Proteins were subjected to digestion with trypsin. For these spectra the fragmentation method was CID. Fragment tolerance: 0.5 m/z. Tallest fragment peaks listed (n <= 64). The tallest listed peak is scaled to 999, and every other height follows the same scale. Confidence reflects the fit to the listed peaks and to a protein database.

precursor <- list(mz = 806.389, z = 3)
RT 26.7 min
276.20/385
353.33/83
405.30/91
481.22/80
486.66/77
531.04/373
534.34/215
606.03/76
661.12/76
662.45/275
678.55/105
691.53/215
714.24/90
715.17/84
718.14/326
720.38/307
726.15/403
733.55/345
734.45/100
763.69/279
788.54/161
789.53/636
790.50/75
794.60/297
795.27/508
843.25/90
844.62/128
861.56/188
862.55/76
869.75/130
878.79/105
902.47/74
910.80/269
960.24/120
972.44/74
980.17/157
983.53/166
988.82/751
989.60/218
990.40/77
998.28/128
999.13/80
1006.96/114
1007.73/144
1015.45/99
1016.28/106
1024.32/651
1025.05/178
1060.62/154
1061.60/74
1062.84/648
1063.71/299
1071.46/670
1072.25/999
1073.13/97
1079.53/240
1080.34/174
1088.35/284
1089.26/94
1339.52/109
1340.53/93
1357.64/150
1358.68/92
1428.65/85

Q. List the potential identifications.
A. ELQAGVNRDNMEAQQAKEETR (0.99)

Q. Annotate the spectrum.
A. 276.20 y2 +TR; 405.30 y3 +E; 534.34 y4 +E; 662.45 y5 +K; 733.55 y6 +A; 861.56 y7 +Q; 989.60 y8 +Q; 1060.62 y9 +A; 531.04 y9 2+; 661.12 y11 2+ +ME; 718.14 y12 2+ +N; 910.80 y15 2+ +NRD; 960.24 y16 2+ +V; 988.82 y17 2+ +G; 1024.32 y18 2+ +A; 1088.35 y19 2+ +Q; 726.15 y19 3+; 763.69 y20 3+ +L; 983.53 b9; 1357.64 b12 +NME; 1428.65 b13 +A; 843.25 b15 2+ +QQ; 878.79 b16 2+ +A; 1006.96 b18 2+ +KE; 1071.46 b19 2+ +E; 972.44 y8-NH3; 353.33 b3-H2O; 481.22 b5-H2O; 606.03 b11-H2O 2+; 998.28 b18-H2O 2+; 1062.84 b19-H2O 2+; 844.62 y14-H2O 2+ or y7-NH3; 734.45 y6 13C; 862.55 y7 13C; 1061.60 y9 13C; 1358.68 b12 13C

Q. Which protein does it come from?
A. Non-neuronal cytoplasmic intermediate filament protein (CGI_10010873, K1PBC0), residues 312 to 332 (not unique: other genes encoding it, 7).

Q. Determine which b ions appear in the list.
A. b9, b12, b13, b15, b16, b18 and b19.

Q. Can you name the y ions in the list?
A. y2, y3, y4, y5, y6, y7, y8, y9, y11, y12, y15, y16, y17, y18, y19 and y20.

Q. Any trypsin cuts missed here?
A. 2, located after R8 and K17.